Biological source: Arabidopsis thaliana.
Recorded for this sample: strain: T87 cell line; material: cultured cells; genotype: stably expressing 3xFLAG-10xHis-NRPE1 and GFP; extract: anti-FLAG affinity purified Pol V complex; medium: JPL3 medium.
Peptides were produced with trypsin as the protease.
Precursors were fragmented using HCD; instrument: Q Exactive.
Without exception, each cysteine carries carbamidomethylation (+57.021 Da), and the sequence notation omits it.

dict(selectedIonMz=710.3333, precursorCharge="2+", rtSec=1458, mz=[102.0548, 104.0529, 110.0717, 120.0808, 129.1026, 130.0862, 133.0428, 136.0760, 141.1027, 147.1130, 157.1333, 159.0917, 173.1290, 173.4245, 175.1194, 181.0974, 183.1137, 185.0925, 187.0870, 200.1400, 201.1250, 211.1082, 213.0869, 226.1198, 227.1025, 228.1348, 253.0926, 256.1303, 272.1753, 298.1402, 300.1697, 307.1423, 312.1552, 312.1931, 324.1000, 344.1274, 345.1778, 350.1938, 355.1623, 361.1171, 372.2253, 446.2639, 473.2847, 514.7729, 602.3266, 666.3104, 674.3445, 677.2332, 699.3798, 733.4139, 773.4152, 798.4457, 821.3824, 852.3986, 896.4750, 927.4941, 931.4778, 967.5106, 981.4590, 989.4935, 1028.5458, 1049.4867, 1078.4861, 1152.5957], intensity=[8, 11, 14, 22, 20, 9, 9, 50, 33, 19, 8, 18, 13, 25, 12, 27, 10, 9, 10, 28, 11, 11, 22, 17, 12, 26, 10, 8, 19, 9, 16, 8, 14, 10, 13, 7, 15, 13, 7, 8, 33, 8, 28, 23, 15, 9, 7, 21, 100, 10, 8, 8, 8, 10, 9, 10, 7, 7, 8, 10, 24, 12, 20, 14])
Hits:
1. YCEAYSSLLEGK, fairly confident
Formula: C62H94N14O22S
Calculated monoisotopic mass: 1418.6388 Da
Share of listed intensity explained: 16%
Backbone bonds with an ion: 6 of 11
Order taken from the database: Y1-C2, S6-L8, L9-G11
Peak labels:
136.0760: imm(Y)
129.1026: y_1-H2O
147.1130: y_1
324.1000: b_2
733.4139: y_7
130.0862: y_1-NH3
133.0428: imm(C(cam))
896.4750: y_8
446.2639: y_4
102.0548: imm(E)
967.5106: y_9